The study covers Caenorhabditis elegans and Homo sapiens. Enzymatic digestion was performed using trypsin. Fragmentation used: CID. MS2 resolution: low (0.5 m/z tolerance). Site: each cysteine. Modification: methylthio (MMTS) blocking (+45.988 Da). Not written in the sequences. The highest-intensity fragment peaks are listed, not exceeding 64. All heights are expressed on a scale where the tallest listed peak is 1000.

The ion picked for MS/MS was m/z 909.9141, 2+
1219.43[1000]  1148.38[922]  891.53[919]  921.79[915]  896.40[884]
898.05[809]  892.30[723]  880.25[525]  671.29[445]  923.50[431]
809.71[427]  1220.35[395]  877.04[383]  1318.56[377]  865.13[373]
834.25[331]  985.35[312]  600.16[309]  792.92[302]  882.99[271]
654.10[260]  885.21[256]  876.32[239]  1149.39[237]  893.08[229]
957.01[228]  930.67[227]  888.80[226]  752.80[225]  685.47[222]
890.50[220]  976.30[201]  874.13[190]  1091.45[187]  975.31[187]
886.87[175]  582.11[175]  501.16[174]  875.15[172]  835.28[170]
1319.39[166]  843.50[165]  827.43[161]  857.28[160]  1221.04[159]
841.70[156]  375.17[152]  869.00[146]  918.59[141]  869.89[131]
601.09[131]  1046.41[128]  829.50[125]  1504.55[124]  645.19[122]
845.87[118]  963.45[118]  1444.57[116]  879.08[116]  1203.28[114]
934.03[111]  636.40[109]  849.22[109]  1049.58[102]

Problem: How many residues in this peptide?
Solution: The peptide has 16 residues.

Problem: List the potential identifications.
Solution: SNIWVAGDAACFYDIK, probability 99%

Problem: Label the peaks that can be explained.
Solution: y3 (375.17) | b4 (501.16) | b5 (600.16) | b5 M+1 (601.09) | b6 (671.29) | y13(2+) (752.80) | y14(2+) (809.71) | y6 (834.25) | y6 M+1 (835.28) | b9-H2O (896.40) | y8 (976.30) | b10 (985.35) | y9 (1091.45) | y10 (1148.38) | y10 M+1 (1149.39) | y11 (1219.43) | y11 M+1 (1220.35) | y12 (1318.56) | y12 M+1 (1319.39) | b13 (1444.57) | y13 (1504.55)

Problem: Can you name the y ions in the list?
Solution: y3, y6, y8, y9, y10, y11, y12, y13 and y14.

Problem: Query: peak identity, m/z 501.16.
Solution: The peak at m/z 501.16 is assigned to b4, which represents the first 4 residues (SNIW), charge 1+.

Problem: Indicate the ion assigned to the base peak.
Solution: The peak at m/z 1219.43 is y11: the last 11 residues (AGDAACFYDIK), charge 1+.

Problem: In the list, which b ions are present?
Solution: b4, b5, b6, b10 and b13.